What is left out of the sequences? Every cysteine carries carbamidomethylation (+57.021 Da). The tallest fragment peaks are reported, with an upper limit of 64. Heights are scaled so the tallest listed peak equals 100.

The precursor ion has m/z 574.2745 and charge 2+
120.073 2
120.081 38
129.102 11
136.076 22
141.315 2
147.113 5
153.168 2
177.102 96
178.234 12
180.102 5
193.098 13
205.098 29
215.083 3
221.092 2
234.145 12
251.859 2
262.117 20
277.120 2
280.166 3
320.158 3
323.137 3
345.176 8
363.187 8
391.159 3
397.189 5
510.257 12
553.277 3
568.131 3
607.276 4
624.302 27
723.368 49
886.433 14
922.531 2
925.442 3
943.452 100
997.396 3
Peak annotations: y1 +K = 147.11, y2 +S = 234.15, y3 +E = 363.19, y4 +F = 510.26, y5 +N = 624.30, y6 +V = 723.37, y7 +Y = 886.43, y8 +G = 943.45, b2 +GF = 205.10, b3 +G = 262.12, y1-18 = 129.10, y3-18 = 345.18, y5-17 = 607.28, y8-18 = 925.44, a2 = 177.10, internal GY-28 = 193.10, internal GY = 221.09, internal FE = 277.12, internal GYV = 320.16, internal NFE = 391.16, F immonium = 120.08, Y immonium = 136.08
What it could be:
* GFGYVNFESK (0.99)
Mods: none
Molecular formula: C54H74N12O16
Monoisotopic mass: 1146.5346 Da
Share of listed intensity explained: 91%
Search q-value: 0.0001

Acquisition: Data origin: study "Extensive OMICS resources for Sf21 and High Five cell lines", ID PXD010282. Species listed for the study: Spodoptera frugiperda and Trichoplusia ni. Sample conditions: strain: High Five; material: cells; extract: tryptic peptides, high pH reversed-phase prefractionated; method: MaxQuant Andromeda peak list, HCD FTMS. The sample was digested using trypsin. Fragments with a clear isotope pattern were recalculated as singly charged ions.